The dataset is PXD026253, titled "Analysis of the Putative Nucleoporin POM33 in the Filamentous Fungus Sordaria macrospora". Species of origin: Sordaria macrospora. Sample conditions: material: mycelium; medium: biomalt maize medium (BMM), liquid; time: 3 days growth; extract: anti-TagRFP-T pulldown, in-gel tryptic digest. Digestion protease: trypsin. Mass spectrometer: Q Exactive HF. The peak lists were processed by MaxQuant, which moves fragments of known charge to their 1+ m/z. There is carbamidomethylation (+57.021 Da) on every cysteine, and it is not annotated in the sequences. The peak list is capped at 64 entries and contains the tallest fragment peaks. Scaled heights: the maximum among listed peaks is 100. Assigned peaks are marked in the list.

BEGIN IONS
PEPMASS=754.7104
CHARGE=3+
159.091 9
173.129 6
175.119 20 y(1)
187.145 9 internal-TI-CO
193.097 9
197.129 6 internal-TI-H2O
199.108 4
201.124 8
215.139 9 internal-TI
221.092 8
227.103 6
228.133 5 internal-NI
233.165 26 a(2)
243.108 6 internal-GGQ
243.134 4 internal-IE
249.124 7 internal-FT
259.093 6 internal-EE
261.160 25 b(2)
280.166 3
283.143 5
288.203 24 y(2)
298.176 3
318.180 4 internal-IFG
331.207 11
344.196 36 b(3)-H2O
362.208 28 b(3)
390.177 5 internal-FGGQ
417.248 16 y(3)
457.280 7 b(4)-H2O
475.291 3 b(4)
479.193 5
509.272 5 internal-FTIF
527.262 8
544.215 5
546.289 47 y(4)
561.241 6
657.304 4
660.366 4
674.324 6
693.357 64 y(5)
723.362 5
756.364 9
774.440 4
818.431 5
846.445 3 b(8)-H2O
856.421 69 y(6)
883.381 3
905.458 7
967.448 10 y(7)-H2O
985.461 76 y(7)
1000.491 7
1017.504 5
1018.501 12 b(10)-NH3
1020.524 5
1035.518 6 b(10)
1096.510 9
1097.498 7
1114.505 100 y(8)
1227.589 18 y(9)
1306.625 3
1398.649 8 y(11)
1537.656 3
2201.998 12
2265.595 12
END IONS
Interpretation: IFTIFGGQGNIEEYFEELR (99%)
Monoisotopic mass: 2261.1004 Da; Share of listed intensity explained: 76%; Backbone bonds with an ion: 13 of 18; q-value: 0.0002; Protein: Fatty acid synthase subunit beta (SMACR_00840, A0A8S8ZKQ6); Taxon: Sordaria macrospora